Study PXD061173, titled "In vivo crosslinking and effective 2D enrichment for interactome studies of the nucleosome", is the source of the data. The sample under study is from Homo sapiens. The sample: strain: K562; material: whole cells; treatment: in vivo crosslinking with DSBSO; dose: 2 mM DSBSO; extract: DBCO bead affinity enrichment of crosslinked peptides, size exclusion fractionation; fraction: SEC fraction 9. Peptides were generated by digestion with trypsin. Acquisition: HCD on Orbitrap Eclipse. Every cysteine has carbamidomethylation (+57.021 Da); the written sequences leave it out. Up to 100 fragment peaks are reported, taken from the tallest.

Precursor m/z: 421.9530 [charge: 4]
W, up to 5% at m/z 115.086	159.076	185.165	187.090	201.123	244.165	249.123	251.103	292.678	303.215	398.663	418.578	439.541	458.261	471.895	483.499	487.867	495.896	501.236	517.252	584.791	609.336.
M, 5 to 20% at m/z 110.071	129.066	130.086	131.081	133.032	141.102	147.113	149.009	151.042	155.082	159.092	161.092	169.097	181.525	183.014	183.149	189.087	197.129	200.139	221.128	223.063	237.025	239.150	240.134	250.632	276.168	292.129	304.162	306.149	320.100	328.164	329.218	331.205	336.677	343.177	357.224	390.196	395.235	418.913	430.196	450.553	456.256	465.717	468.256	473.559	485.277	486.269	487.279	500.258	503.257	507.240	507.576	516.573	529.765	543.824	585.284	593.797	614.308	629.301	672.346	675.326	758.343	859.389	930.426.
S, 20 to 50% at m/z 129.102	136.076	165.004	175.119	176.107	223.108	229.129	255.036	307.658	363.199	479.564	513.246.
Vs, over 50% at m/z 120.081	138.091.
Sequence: FTSYQKATEEHSTR
Assignment confidence: near certain, 99%
Mods: none
Theoretical neutral mass: 1683.7853 Da
Error: -1.4 ppm
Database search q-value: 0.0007
From protein: Bcl-2-associated transcription factor 1 (BCLAF1, Q9NYF8)
Protein's organism: Homo sapiens
Precursor neutral mass: 1683.783 Da
Fragment ions: 175.119: y(1), 276.168: y(2), 363.199: y(3), 500.258: y(4), 250.632: y(4) 2+, 629.301: y(5), 758.343: y(6), 859.389: y(7), 430.196: y(7) 2+, 930.426: y(8), 465.717: y(8) 2+, 529.765: y(9) 2+, 593.797: y(10) 2+, 675.326: y(11) 2+, 450.553: y(11) 3+, 479.564: y(12) 3+, 513.246: y(13) 3+, 249.123: b(2), 306.149: y(5)-H2O 2+, 584.791: y(10)-H2O 2+, 585.284: y(10)-NH3 2+, 221.128: a(2), 110.071: imm. H, 120.081: imm. F, 136.076: imm. Y